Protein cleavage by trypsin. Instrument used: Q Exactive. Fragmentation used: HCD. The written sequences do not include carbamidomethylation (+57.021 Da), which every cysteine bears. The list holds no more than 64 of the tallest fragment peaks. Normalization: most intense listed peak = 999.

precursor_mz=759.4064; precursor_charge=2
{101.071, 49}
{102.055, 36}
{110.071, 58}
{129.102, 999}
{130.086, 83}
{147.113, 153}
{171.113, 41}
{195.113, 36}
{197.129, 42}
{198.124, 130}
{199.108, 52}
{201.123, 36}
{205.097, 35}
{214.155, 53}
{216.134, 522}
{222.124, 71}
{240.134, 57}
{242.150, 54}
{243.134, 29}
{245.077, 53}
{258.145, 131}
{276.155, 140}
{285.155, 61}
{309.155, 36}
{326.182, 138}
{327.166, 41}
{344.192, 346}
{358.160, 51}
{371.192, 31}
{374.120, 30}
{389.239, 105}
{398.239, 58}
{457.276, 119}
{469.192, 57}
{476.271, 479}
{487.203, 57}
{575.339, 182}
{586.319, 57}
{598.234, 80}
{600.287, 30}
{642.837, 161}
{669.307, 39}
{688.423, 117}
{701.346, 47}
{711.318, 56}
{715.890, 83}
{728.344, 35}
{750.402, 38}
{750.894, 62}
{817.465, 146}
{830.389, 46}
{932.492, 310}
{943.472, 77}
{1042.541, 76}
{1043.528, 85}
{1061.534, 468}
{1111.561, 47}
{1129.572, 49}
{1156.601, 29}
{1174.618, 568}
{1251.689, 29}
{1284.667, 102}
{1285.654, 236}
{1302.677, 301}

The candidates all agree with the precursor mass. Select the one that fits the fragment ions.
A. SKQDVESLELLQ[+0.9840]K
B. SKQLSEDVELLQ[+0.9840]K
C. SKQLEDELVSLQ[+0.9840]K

C
Matched b and y ions: 9 for A, 11 for B and 21 for C.

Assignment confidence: 99%
Assigned peaks:
  147.113 y1
  276.155 y2
  389.239 y3
  476.271 y4
  575.339 y5
  688.423 y6
  817.465 y7
  932.492 y8
  1061.534 y9
  1174.618 y10
  1302.677 y11
  715.890 y12^2+
  216.134 b2
  344.192 b3
  457.276 b4
  586.319 b5
  701.346 b6
  830.389 b7
  943.472 b8
  1042.541 b9
  1129.572 b10
  129.102 y1-18
  130.086 y1-17
  258.145 y2-18
  1043.528 y9-18
  1156.601 y10-18
  1284.667 y11-18
  1285.654 y11-17
  642.837 y11-18^2+
  198.124 b2-18
  199.108 b2-17
  326.182 b3-18
  327.166 b3-17
  1111.561 b10-18
  750.402 p-18^2+
  750.894 p-17^2+
  201.123 SL internal
  214.155 QL-28 internal
  242.150 QL internal
  243.134 LE internal
  245.077 ED internal
  358.160 LED internal
  371.192 QLE internal
  374.120 EDE internal
  487.203 LEDE internal
  101.071 Imm-Q
  102.055 Imm-E